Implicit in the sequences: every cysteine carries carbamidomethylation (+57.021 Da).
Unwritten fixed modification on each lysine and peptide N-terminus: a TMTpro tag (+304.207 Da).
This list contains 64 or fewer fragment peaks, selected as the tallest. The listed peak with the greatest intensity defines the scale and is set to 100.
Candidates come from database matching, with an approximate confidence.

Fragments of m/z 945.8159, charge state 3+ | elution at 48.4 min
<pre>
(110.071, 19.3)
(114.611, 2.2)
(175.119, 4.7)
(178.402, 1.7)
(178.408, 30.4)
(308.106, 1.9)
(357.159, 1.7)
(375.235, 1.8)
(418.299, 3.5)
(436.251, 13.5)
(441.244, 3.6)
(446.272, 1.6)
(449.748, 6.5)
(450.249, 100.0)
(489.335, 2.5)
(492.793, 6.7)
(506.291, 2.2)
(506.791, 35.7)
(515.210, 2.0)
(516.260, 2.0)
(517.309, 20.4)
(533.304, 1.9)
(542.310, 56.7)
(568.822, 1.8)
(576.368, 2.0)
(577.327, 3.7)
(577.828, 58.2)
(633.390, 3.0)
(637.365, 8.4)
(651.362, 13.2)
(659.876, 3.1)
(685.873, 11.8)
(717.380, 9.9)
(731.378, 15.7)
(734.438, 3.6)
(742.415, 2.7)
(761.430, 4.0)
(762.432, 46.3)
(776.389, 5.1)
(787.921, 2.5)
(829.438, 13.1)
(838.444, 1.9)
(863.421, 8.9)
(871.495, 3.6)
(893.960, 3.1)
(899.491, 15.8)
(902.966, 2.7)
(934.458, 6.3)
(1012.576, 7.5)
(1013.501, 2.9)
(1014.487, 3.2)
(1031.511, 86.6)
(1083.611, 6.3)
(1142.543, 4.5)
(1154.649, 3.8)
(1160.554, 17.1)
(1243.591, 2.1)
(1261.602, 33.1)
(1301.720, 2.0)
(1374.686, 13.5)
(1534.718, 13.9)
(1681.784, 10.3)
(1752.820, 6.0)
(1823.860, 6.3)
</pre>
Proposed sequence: LASGEHIAAFCLTEPASGSDAASIR, probability 99%
Formula: C115[13C]7H196N32[15N]2O41S | Theoretical neutral mass: 2834.4193 Da | Precursor mass error: +2.3 ppm | Matched intensity: 86% | Protein match: Complex I assembly factor ACAD9, mitochondrial (ACAD9, Q9H845) | Position in protein: 169-193
Matched peaks: 450.249 is b6++, 1031.511 is y11, 577.828 is b9++, 542.310 is b8++, 762.432 is b5, 506.791 is b7++, 1261.602 is y13, 517.309 is y5, 110.071 is immonium H, 1160.554 is y12, 899.491 is b6, 731.378 is b11++, 1534.718 is y15, 1374.686 is y14, 651.362 is b10++, 829.438 is b13-H2O++, 1681.784 is y16, 863.421 is y9, 1012.576 is b7, 1823.860 is y18, 934.458 is y10, 1083.611 is b8, 1752.820 is y17, 776.389 is y8, 175.119 is y1, 1142.543 is y12-H2O, 1154.649 is b9, 441.244 is b6-H2O++, 734.438 is a5, 871.495 is a6, 418.299 is b1, 1014.487 is y11-NH3, 893.960 is b14-H2O++, 633.390 is b4, 1013.501 is y11-H2O, 902.966 is b14++, 787.921 is b12++, 489.335 is b2, 1243.591 is y13-H2O, 515.210 is internal-PASGSD, 576.368 is b3, 516.260 is y11++, 1301.720 is b10, 308.106 is internal-FC, 533.304 is b8-H2O++, 838.444 is b13++, 568.822 is b9-H2O++, 375.235 is y3, 446.272 is y4

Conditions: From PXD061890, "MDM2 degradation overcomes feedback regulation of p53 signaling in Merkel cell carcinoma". Species of origin: Homo sapiens. Proteolysis: trypsin. Acquired on Orbitrap Fusion Lumos with HCD.